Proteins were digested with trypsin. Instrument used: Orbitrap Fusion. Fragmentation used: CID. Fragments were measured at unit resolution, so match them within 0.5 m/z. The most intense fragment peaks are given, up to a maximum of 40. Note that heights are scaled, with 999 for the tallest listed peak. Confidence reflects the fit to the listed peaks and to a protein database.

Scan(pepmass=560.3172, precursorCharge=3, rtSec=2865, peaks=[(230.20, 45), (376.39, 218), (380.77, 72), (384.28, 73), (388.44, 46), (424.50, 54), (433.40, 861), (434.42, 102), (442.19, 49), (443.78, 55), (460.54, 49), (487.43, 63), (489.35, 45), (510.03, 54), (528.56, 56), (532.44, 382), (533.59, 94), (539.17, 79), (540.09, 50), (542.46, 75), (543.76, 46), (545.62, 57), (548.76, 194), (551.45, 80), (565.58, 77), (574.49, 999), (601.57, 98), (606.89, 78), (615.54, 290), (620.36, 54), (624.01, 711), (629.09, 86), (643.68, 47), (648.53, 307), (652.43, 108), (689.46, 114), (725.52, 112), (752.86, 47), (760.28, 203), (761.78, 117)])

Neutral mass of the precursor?
By the relation M = (m/z − 1.00728) × 3, M is 1677.930 Da.

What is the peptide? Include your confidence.
(+229.16)-TSASLASGNEVGK(+229.16)
Confidence: 0.99

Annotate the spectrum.
y1 = 376.39, b6²⁺ = 380.77, y5²⁺ = 388.44, b7²⁺ = 424.50, y2 = 433.40, y2 13C = 434.42, b8-H2O²⁺ = 443.78, y7²⁺ = 460.54, b3 = 489.35, b9²⁺ = 510.03, y3 = 532.44, y3 13C = 533.59, b10²⁺ = 574.49, b11²⁺ = 624.01, b12²⁺ = 652.43, b5 = 689.46

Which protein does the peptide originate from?
Protogenin (PRTG, Q2VWP7), residues 994 to 1006.

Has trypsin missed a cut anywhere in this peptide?
None present.

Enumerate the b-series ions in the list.
b3, b5, b6, b7, b9, b10, b11 and b12.

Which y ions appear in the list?
y1, y2, y3, y5 and y7.